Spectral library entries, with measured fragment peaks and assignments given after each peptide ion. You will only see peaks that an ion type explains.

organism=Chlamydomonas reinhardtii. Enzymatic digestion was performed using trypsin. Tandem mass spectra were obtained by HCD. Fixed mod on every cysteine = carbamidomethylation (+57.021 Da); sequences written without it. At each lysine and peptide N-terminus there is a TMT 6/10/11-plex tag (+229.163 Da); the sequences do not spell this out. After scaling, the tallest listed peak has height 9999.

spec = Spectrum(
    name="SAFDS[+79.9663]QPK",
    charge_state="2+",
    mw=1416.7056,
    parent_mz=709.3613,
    peakList=[
    (230.169,9999,"whole tag"),
    (376.273,1900,"y1"),
    (388.238,747,"b2"),
    (473.326,3883,"y2"),
    (584.357,516,"y3-NH3"),
    (650.330,2465,"b4"),
    (660.368,7551,"prec-H3PO4++"),
    (670.405,1383,"y4-H3PO4"),
    (719.352,732,"b5-H3PO4"),
    (847.408,606,"b6-H3PO4"),
    (1003.532,571,"y7-H3PO4")
]
)
Posterior probability: 0.99

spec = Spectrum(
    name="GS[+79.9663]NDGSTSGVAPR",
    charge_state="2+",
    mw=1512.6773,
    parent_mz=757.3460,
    peakList=[
    (112.087,344,"Imm-R-NH3"),
    (158.092,348,"y1-NH3"),
    (175.118,1086,"y1"),
    (230.169,1388,"whole tag"),
    (255.144,1600,"y2-NH3"),
    (259.195,257,"a1"),
    (272.170,448,"y2"),
    (287.190,510,"b1"),
    (326.181,462,"y3-NH3"),
    (343.207,365,"y3"),
    (356.211,756,"b2-H3PO4"),
    (585.279,1795,"b4-H3PO4"),
    (683.256,455,"b4"),
    (708.354,9999,"prec-H3PO4++"),
    (748.331,450,"prec-H2O++"),
    (831.427,4165,"y9"),
    (946.450,358,"y10"),
    (974.428,294,"b9-H3PO4"),
    (1060.497,410,"y11"),
    (1073.502,340,"b10-H3PO4"),
    (1129.515,341,"y12-H3PO4")
]
)
Posterior probability: 0.99